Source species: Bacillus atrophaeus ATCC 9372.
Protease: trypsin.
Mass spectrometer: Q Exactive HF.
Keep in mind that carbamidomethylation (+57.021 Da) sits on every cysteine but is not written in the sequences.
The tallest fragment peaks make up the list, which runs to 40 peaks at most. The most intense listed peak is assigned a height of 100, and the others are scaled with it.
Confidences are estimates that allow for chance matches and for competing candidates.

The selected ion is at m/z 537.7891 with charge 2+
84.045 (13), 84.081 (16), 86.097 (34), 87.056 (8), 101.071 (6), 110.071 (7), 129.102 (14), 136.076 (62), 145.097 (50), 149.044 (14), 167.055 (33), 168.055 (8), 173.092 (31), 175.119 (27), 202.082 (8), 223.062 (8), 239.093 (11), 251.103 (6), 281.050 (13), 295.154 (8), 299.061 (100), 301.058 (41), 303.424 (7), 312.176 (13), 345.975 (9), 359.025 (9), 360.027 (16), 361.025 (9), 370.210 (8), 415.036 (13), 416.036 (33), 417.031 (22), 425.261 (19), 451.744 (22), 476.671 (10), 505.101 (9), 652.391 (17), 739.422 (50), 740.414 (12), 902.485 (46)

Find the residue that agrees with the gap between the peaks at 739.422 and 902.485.
Gap 163.063: tyrosine (Y), residue mass 163.063.

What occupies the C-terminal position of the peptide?
R = arginine.

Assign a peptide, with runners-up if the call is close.
1. TAYSNLLHR (99%)

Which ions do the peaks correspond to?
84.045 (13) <n/a>, 84.081 (16) <n/a>, 86.097 (34) <imm(L/I)>, 87.056 (8) <imm(N)>, 101.071 (6) <n/a>, 110.071 (7) <imm(H)>, 129.102 (14) <n/a>, 136.076 (62) <imm(Y)>, 145.097 (50) <a2>, 149.044 (14) <n/a>, 167.055 (33) <n/a>, 168.055 (8) <n/a>, 173.092 (31) <b2>, 175.119 (27) <y1>, 202.082 (8) <internal-SN>, 223.062 (8) <n/a>, 239.093 (11) <n/a>, 251.103 (6) <internal-YS>, 281.050 (13) <n/a>, 295.154 (8) <y2-NH3>, 299.061 (100) <n/a>, 301.058 (41) <n/a>, 303.424 (7) <n/a>, 312.176 (13) <y2>, 345.975 (9) <n/a>, 359.025 (9) <n/a>, 360.027 (16) <n/a>, 361.025 (9) <n/a>, 370.210 (8) <y6 2+>, 415.036 (13) <n/a>, 416.036 (33) <n/a>, 417.031 (22) <n/a>, 425.261 (19) <y3>, 451.744 (22) <y7 2+>, 476.671 (10) <n/a>, 505.101 (9) <n/a>, 652.391 (17) <y5>, 739.422 (50) <y6>, 740.414 (12) <n/a>, 902.485 (46) <y7>

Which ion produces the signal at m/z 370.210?
It is y6 2+ at m/z 370.210: the last 6 residues (SNLLHR), charge 2+.

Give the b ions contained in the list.
b2.